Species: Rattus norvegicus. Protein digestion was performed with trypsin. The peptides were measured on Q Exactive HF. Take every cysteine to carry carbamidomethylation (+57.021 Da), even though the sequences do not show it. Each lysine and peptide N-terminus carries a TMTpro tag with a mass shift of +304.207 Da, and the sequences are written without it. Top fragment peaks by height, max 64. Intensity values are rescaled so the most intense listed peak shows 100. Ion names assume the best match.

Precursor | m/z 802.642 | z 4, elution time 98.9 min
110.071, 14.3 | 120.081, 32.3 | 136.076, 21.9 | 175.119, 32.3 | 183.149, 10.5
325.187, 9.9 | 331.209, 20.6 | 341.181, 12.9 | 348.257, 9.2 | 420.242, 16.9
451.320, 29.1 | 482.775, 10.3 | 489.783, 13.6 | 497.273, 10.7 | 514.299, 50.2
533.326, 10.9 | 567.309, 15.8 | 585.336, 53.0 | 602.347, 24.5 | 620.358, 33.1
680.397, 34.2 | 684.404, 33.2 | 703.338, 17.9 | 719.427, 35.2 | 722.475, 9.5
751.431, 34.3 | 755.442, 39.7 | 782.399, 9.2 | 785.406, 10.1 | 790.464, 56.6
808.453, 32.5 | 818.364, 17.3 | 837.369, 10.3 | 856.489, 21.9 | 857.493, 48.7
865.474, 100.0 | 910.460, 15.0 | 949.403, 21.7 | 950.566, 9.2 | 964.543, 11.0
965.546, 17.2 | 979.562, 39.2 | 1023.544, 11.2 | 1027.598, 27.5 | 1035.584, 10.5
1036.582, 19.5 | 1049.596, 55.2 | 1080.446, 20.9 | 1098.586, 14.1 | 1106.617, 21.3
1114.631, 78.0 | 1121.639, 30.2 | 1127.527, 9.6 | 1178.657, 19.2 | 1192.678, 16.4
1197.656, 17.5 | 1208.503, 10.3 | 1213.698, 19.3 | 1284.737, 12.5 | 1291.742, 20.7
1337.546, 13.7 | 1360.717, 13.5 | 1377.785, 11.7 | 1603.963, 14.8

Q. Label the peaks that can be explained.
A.
175.12,y_1 +R
331.21,y_3 +GV
703.34,y_6 +QED
818.36,y_7 +D
949.40,y_8 +M
1080.45,y_9 +M
1208.50,y_10 +Q
1337.55,y_11 +E
420.24,b_1 +D
533.33,b_2 +I
620.36,b_3 +S
719.43,b_4 +V
790.46,b_5 +A
602.35,b_3-H2O
325.19,internal PLN

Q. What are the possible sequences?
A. DISVAPLNADDQTLLEQMMDQEDGVR
Confidence in the match: very strong, 99%

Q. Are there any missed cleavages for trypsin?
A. Count: 0.